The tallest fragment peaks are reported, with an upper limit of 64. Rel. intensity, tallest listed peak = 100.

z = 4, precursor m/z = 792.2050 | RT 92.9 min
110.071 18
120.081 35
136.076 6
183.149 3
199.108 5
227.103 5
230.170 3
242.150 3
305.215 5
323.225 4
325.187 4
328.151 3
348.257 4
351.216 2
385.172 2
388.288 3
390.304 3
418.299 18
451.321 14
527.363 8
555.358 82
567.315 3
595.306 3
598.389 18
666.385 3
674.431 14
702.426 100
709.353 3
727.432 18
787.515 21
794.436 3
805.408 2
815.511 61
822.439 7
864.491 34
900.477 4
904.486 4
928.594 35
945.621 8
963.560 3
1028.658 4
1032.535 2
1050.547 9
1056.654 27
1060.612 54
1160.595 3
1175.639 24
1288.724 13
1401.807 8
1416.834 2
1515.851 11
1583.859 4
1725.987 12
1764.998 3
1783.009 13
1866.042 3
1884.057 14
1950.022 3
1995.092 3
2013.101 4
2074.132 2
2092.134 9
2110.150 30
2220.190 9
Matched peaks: b(3) at 702.426; b(2) at 555.358; b(4) at 815.511; y(6) at 1060.612; imm(F) at 120.081; b(5) at 928.594; y(4) at 864.491; y(16) at 2110.150; b(6) at 1056.654; y(7) at 1175.639; a(4) at 787.515; imm(H) at 110.071; y(2) at 598.389; y(3) at 727.432; b(1) at 418.299; y(14) at 1884.057; a(3) at 674.431; y(1) at 451.321; y(13) at 1783.009; y(8) at 1288.724; y(12) at 1725.987; y(10) at 1515.851; y(17)-H2O at 2220.190; y(16)-H2O at 2092.134; y(9) at 1401.807; a(2) at 527.363; int(PE) at 227.103; whole tag at 305.215; int(PE-CO) at 199.108; a(6) at 1028.658; y(15) at 2013.101; int(PLN) at 325.187; int(PETGPL) at 595.306; y(5) at 963.560; int(PET) at 328.151; int(PLNLID) at 666.385; int(LQ) at 242.150; y(15)-H2O at 1995.092; a(1) at 390.304; b(13) at 1764.998; y(14)-H2O at 1866.042; int(PETG) at 385.172
Peptide: (tmtpro)-LHFILQPETGPLNLIDPVHEFK(tmtpro) 99%
PTMs: a TMTpro tag on the N-terminus and a TMTpro tag on K22; Monoisotopic mass: 3164.7883 Da; Precursor error: +0.8 ppm; Matched intensity: 90%; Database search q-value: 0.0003; Protein: Sterile alpha motif domain containing 9 (Samd9, A0A0G2JVW6); Position in protein: 183-204; Observed mass: 3164.791 Da; Order taken from the database: P11-L12

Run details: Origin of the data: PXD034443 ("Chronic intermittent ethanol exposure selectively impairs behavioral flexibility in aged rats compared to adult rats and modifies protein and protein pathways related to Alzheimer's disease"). Sample source (organism): Rattus norvegicus. Recorded for this sample: material: hippocampus; time: aged (70 weeks old at start); tmt mix: ethanol gavage and water gavage rats; fraction: 15. The protease here was trypsin. Instrument: Q Exactive HF.